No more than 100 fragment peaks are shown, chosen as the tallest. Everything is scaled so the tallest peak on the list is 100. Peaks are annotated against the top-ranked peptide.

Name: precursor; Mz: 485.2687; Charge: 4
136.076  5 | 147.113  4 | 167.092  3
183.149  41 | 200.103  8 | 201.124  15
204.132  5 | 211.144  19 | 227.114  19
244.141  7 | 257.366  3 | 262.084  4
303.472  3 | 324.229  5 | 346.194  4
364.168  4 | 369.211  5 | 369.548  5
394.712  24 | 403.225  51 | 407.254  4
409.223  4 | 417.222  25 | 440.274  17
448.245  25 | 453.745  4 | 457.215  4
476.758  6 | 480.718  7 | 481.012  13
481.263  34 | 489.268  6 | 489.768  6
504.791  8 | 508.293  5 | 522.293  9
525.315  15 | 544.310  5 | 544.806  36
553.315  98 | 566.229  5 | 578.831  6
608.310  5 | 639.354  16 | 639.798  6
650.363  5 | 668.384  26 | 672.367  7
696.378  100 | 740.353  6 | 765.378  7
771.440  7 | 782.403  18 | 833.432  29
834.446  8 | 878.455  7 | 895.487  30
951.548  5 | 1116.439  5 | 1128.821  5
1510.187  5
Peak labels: 147.113 (y1 +K), 440.274 (y3 +HR), 782.403 (y6 +NNN), 895.487 (y7 +L), 448.245 (y7^2), 504.791 (y8^2 +I), 553.315 (y9^2 +P), 369.211 (y9^3), 650.363 (y11^2 +GH), 244.141 (b2 +SR), 525.315 (b5 +PLA), 639.354 (b6 +N), 696.378 (b7 +G), 833.432 (b8 +H), 417.222 (b8^2), 522.293 (b10^2 +PI), 578.831 (b11^2 +L), 765.378 (y6-17), 878.455 (y7-17), 544.806 (y9-17^2), 227.114 (b2-17), 508.293 (b5-17), 668.384 (a7), 481.012 (parent-17^4), 183.149 (PL-28 internal), 211.144 (PL internal), 324.229 (PIL internal), 369.548 (y9^3 isotope)
Candidates, best first:
1. SRPLANGHPILNNNHRK: firm, 99%
Mods: none | Formula: C82H136N32O23 | Backbone bonds with an ion: 10 of 16 | Source protein: Ceramide synthase 2 (CERS2, Q96G23) | Position in protein: 362-378 | Taxon: Homo sapiens | Neutral mass: 1937.046 Da | Order taken from the database: S1-R2, P3-A5, H15-R16

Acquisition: The sample material stems from Homo sapiens. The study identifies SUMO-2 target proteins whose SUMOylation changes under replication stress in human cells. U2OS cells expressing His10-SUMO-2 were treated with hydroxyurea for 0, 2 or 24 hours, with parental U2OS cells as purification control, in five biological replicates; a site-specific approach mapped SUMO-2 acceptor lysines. Experimental condition: strain: U2OS; treatment: hydroxyurea; time: 2 h; extract: His10-SUMO-2 conjugate purification (denaturing). Protease: trypsin. Ion dissociation was performed by HCD.